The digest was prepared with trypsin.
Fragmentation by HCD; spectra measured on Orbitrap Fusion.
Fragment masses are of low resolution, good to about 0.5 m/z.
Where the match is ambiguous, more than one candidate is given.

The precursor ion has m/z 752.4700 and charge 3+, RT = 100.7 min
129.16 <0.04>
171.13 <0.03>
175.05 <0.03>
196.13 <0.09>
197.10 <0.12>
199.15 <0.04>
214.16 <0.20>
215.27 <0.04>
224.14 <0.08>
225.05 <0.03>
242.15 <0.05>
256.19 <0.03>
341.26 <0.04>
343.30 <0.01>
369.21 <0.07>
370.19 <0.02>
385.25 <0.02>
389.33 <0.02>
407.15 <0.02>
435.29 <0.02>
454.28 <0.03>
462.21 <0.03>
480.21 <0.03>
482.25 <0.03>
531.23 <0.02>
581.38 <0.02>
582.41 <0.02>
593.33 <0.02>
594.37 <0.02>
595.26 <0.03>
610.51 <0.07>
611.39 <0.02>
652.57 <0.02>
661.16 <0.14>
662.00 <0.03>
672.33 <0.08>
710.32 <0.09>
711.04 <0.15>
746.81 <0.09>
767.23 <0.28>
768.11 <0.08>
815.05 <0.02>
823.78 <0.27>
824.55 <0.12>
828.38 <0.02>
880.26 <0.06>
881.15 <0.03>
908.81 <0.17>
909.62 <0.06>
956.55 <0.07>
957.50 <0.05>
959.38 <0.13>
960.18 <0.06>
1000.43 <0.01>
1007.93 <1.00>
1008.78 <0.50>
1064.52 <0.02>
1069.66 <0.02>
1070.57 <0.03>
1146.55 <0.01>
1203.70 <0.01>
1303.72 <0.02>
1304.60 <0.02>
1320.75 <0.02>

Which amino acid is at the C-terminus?
Arginine, i.e. R.

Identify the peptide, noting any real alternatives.
QLPTGLLLVTGPLAINRIPLR
Probability: 0.99

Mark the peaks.
y1 at 175.05 | a2 at 214.16 | b2-H2O at 224.14 | b2 at 242.15 | y3 at 385.25 | y12++ at 661.16 | y19+++ at 672.33 | y13++ at 710.32 | prec-H2O+++ at 746.81 | y14++ at 767.23 | y15++ at 823.78 | y16++ at 880.26 | y17++ at 908.81 | y18++ at 959.38 | y19++ at 1007.93 | y20++ at 1064.52 | y12 at 1320.75

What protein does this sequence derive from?
60S ribosomal protein L6 (rpl6.S, A0A8J0TXA4), residues 172 to 192 (shared; other genes: 1).

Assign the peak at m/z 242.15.
The peak at m/z 242.15 is the ion b2, which here means the first 2 residues (QL), charge 1+.

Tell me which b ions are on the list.
b2.